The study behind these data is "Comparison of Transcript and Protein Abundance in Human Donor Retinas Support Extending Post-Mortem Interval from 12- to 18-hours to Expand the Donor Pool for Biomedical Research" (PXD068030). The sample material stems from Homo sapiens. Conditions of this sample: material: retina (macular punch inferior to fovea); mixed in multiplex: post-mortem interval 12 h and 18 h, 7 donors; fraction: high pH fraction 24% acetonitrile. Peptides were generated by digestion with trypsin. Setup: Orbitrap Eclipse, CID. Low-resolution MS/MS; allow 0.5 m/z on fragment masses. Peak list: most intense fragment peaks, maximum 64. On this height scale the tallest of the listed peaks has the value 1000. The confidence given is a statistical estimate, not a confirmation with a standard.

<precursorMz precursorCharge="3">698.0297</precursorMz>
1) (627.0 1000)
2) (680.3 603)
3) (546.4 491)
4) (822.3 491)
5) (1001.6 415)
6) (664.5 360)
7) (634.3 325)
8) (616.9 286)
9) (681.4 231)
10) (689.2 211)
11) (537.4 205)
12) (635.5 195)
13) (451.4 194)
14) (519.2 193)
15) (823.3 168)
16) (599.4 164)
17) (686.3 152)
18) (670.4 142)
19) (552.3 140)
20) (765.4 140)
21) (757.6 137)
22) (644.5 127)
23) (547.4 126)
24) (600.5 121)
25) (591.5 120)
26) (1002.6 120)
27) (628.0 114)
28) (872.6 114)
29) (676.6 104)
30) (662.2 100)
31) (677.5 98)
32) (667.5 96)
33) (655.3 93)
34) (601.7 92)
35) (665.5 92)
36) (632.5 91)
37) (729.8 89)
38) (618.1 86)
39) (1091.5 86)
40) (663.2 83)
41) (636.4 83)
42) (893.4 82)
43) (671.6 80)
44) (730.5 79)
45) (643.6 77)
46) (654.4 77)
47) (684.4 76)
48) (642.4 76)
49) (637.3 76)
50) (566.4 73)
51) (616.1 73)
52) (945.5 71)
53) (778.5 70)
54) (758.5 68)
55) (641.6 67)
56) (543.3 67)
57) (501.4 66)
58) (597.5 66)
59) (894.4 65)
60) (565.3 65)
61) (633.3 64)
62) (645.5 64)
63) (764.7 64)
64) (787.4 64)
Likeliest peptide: (tmtpro)-ILLLDEPTAGMDPC(cam)SR
Match probability: 99%
Modifications: a TMTpro tag on the N-terminus and carbamidomethylation on C14
Chemical formula: C83[13C]7H151N21[15N]2O29S2
Monoisotopic mass: 2091.0665 Da
Explained intensity: 47%
Bond coverage: 9 of 15
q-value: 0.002
Protein: Cholesterol transporter ABCA5 (ABCA5, Q8WWZ7)
Species: Homo sapiens
Residues the ladder does not order: I1-L3, P7-T8, P13-R16
Peak identities:
519.2 y4
634.3 y5
765.4 y6
822.3 y7
893.4 y8
1091.5 y10
546.4 y10²⁺
644.5 b3
757.6 b4
872.6 b5
1001.6 b6
664.5 b10²⁺
787.4 b12²⁺
591.5 b8-H2O²⁺
627.0 b9-H2O²⁺
778.5 b12-H2O²⁺
645.5 b3 isotope
758.5 b4 isotope
823.3 y7 isotope
1002.6 b6 isotope